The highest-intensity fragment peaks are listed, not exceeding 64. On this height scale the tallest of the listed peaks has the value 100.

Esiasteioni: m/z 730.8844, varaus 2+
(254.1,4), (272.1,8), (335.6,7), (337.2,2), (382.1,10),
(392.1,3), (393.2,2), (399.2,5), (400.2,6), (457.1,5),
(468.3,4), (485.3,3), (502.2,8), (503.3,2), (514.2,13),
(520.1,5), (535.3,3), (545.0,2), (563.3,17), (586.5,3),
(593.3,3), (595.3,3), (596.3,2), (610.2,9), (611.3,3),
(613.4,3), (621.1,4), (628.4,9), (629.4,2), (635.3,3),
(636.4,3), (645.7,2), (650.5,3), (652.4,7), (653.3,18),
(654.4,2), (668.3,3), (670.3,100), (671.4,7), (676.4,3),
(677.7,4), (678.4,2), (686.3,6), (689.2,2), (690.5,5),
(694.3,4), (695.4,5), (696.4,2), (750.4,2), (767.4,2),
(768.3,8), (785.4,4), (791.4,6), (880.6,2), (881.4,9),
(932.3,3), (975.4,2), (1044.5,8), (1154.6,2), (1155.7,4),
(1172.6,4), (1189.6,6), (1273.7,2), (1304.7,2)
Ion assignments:
m/z 485.3: y4
m/z 613.4: y5
m/z 670.3: y6
m/z 335.6: y6^2
m/z 785.4: y7
m/z 400.2: b3
m/z 563.3: b4
m/z 676.4: b5
m/z 791.4: b6
m/z 468.3: y4-NH3
m/z 653.3: y6-NH3
m/z 767.4: y7-H2O
m/z 768.3: y7-NH3
m/z 881.4: y8-NH3
m/z 1044.5: y9-NH3
m/z 382.1: b3-H2O
m/z 535.3: a4
m/z 654.4: y6-NH3 iso1
m/z 671.4: y6 iso1
Candidate sequences:
1. (cam)-LTQYIDGQGRPR	90%
Modified residues: carbamidomethylation on the N-terminus; Chemical formula: C62H101N21O20; Precursor error: +0.7 ppm; Share of listed intensity explained: 55%; Neutral mass: 1459.754 Da; Order not shown by the fragments: L1-Q3, G9-R12

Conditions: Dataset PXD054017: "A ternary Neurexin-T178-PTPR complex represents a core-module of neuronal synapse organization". Species in the dataset: Mus musculus and Rattus norvegicus. Proteins were digested with trypsin. Fragments were measured at unit resolution, so match them within 0.5 m/z.